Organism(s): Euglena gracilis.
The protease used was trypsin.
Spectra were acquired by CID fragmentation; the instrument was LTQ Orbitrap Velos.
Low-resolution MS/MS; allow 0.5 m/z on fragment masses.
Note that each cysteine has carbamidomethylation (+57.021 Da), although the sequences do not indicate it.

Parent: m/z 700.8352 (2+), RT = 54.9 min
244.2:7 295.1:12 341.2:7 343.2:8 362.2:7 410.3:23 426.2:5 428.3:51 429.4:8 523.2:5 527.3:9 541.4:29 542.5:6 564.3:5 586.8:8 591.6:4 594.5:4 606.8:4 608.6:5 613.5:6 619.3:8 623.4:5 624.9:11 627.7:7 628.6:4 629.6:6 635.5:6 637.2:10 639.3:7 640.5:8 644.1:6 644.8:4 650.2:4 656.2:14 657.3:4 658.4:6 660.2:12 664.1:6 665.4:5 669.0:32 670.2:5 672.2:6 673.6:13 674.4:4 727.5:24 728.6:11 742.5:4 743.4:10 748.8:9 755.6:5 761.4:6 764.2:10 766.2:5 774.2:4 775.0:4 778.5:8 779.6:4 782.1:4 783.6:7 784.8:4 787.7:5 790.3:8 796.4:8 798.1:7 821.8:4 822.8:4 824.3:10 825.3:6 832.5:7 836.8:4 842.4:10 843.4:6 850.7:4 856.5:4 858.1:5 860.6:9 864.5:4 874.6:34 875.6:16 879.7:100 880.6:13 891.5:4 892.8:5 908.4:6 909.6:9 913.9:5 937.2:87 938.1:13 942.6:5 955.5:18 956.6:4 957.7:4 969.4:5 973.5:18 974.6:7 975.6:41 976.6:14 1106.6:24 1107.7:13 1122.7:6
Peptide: M(ox)M(ox)MTFSVIPSPK
Confidence: 90%
Could also be: none
Calculated mass: 1399.6550 Da
Mass error: +0.6 ppm
Explained intensity: 40%
Backbone bonds with an ion: 8 of 11
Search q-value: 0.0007
Measured neutral mass: 1399.656 Da
Marked peaks: 244.2 [y(2)], 295.1 [b(2)], 410.3 [y(4)-H2O], 426.2 [b(3)], 428.3 [y(4)], 429.4 [y(4) iso1], 527.3 [b(4)], 541.4 [y(5)], 542.5 [y(5) iso1], 623.4 [y(6)-NH3], 640.5 [y(6)], 656.2 [b(5)-H2O], 727.5 [y(7)], 728.6 [y(7) iso1], 761.4 [b(6)], 842.4 [b(7)-H2O], 843.4 [b(7)-H2O iso1], 856.5 [y(8)-H2O], 874.6 [y(8)], 875.6 [y(8) iso1], 955.5 [b(8)-H2O], 956.6 [b(8)-H2O iso1], 973.5 [b(8)], 974.6 [b(8) iso1], 975.6 [y(9)], 976.6 [y(9) iso1], 1106.6 [y(10)], 1107.7 [y(10) iso1]